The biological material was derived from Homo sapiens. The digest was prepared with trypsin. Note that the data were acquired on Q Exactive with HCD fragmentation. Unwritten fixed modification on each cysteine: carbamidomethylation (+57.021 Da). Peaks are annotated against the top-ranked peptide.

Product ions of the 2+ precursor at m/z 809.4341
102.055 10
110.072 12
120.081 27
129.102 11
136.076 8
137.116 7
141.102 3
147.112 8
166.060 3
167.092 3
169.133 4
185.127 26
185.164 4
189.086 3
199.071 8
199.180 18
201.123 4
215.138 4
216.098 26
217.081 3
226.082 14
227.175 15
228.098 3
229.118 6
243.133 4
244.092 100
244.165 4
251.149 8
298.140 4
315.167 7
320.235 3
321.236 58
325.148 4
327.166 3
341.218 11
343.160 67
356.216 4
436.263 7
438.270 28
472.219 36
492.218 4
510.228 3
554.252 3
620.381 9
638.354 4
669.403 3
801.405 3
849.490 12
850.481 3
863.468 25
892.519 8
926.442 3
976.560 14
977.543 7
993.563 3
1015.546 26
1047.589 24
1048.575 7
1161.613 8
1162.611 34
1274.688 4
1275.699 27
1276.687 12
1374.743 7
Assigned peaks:
185.127	y1 +R(+10.01)
321.236	y2 +K(+8.01)
436.263	y3 +D
620.381	y5 +AI
863.468	y7 +NE
976.560	y8 +L
1047.589	y9 +A
1162.611	y10 +D
1275.699	y11 +I
638.354	y11^2
244.092	b2 +NE
343.160	b3 +V
226.082	b2-H2O
325.148	b3-H2O
216.098	a2
315.167	a3
201.123	internal-EV-CO
229.118	internal-EV
102.055	imm(E)
Match: NEVIDALNEAIDK(+8.01)R(+10.01) (confidence 99%)
Modifications: a heavy SILAC label on K13 and a heavy SILAC label on R14; Calculated monoisotopic mass: 1616.8489 Da; Precursor mass error: +3.0 ppm; Matched intensity: 56%; Cleavages seen: 10 of 13; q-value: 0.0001; Protein: DNA ligase 4 (LIG4, P49917); Taxon: Homo sapiens; Measured neutral mass: 1616.854 Da